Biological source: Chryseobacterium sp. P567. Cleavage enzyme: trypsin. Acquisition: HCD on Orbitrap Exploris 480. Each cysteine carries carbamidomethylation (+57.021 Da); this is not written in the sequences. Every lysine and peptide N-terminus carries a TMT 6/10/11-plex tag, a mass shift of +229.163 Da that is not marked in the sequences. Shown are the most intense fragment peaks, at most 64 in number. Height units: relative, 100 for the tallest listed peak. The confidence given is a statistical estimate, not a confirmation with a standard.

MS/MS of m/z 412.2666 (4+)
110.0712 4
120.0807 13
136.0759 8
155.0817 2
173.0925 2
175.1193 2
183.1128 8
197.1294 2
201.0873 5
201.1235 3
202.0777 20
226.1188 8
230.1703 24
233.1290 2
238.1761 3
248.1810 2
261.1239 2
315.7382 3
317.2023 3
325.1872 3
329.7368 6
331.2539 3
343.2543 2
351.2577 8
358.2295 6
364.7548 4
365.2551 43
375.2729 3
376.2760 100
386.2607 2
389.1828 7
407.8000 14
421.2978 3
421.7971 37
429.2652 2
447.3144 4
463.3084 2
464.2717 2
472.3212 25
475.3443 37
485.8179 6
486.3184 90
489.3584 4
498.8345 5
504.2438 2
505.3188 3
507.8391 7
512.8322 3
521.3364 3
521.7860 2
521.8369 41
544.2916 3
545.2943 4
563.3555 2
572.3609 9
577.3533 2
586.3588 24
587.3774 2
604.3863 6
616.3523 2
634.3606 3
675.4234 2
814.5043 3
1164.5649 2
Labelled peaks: 376.2760 = y1+ | 475.3443 = y2+ | 238.1761 = y2++ | 604.3863 = y3+ | 675.4234 = y4+ | 329.7368 = b2++ | 365.2551 = b3++ | 421.7971 = b4++ | 486.3184 = b5++ | 521.8369 = b6++ | 586.3588 = b7++ | 512.8322 = b6-H2O++ | 577.3533 = b7-H2O++ | 173.0925 = EA-CO internal | 201.0873 = EA internal | 230.1703 = tag ion
Best match: KAALEAEVK
Estimated probability: 0.99
Modifications: only the fixed ones
Chemical formula: C66[13C]12H135N14[15N]3O20
Theoretical neutral mass: 1645.0383 Da
Mass error: -0.6 ppm
Explained intensity: 65%
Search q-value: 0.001
Neutral mass: 1645.037 Da